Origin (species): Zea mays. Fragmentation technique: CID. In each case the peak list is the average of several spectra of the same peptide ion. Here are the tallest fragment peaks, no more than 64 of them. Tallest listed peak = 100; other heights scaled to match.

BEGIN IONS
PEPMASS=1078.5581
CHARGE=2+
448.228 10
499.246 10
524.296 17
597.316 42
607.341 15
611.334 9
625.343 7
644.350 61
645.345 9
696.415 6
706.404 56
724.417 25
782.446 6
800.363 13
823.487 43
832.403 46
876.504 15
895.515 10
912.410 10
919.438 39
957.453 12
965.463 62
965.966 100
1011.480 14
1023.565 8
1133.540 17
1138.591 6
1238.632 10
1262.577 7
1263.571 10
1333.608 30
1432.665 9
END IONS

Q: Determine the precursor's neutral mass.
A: 2155.102 Da, found by subtracting 1.00728 from the m/z and multiplying the difference by 2.

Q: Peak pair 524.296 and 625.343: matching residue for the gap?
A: Gap: 101.047 | Match: threonine (T) | Residue mass: 101.048

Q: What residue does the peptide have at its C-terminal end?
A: R (arginine).

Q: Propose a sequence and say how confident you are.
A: LLPEATVVAEDVSGMPVLC[+57.0215]R (99%)

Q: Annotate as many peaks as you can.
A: {"965.966": "y18²⁺ M+1", "965.463": "y18²⁺", "644.350": "y5", "706.404": "b7-H2O", "832.403": "y7", "823.487": "b8", "597.316": "internal-PEATVV", "919.438": "y8", "1333.608": "y12", "724.417": "b7", "524.296": "b5", "1133.540": "y10", "876.504": "b9-H2O", "607.341": "b6-H2O", "1263.571": "y11 M+1", "448.228": "y3", "645.345": "y5 M+1", "1432.665": "y13", "1023.565": "b10", "625.343": "b6", "1262.577": "y11", "696.415": "a7", "1138.591": "b11"}